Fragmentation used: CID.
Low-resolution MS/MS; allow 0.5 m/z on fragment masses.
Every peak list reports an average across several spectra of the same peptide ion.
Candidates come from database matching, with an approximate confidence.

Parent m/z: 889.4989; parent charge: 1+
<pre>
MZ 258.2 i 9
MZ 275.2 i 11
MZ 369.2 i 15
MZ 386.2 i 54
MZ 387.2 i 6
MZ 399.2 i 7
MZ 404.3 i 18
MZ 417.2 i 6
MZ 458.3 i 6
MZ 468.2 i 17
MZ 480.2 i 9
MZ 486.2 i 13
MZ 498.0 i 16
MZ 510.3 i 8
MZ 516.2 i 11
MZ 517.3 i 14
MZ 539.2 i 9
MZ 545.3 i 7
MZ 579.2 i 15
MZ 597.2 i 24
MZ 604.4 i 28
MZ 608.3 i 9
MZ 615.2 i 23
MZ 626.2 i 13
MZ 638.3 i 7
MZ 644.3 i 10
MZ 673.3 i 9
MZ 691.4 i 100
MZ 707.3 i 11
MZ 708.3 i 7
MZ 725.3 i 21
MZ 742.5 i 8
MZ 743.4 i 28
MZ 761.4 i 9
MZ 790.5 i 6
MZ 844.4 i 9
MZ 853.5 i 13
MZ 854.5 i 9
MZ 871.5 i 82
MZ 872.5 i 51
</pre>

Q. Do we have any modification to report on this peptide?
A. Nope.

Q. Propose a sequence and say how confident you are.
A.
  VVSSIEQK (very strong)

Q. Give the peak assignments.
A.
258.2: a3 or y2-NH3
275.2: y2
386.2: y3-H2O
387.2: y3-H2O M+1
404.3: y3
458.3: a5
468.2: b5-H2O
517.3: y4
604.4: y5
673.3: y6-H2O
691.4: y6
725.3: b7-H2O
743.4: b7
790.5: y7
871.5: parent-H2O

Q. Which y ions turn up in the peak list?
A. y2, y3, y4, y5, y6 and y7.